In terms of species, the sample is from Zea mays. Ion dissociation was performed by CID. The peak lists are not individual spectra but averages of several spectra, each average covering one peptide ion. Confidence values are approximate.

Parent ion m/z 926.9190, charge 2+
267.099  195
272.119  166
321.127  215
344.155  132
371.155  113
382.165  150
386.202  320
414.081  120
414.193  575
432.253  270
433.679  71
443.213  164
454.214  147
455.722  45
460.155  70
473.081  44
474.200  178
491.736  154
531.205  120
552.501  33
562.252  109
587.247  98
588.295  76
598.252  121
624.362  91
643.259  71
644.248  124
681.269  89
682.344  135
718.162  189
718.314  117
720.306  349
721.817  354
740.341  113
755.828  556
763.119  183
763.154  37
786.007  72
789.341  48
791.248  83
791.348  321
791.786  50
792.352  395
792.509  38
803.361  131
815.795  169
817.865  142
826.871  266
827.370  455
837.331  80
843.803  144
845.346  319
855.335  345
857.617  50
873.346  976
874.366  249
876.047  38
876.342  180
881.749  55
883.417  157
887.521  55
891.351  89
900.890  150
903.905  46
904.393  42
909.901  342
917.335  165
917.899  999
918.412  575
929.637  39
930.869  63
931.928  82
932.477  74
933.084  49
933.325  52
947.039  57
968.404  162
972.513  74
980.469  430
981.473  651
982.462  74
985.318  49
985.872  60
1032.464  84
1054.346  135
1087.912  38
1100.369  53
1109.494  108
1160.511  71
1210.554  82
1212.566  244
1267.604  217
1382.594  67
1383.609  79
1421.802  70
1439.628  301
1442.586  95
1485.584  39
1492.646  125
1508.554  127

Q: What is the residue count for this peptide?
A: The peptide is 19 residues long.

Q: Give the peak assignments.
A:
m/z 272.12: b3
m/z 386.20: a5
m/z 414.19: b5
m/z 432.25: y4
m/z 643.26: b8
m/z 682.34: y6
m/z 720.31: y14(2+)
m/z 755.83: y15(2+)
m/z 791.35: y16(2+)
m/z 817.87: y17-H2O(2+)
m/z 826.87: y17(2+)
m/z 827.37: y17(2+) isotope
m/z 845.35: a10
m/z 855.34: b10-H2O
m/z 873.35: b10
m/z 883.42: y8
m/z 917.90: precursor-H2O(2+)
m/z 918.41: precursor-NH3(2+)
m/z 980.47: y9
m/z 1109.49: y10
m/z 1210.55: y11
m/z 1382.59: y13
m/z 1383.61: y13 isotope
m/z 1439.63: y14
m/z 1492.65: y15-H2O

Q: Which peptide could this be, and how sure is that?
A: EAAAAGN[Deamidated]GTEPSNSYSVAR (very high)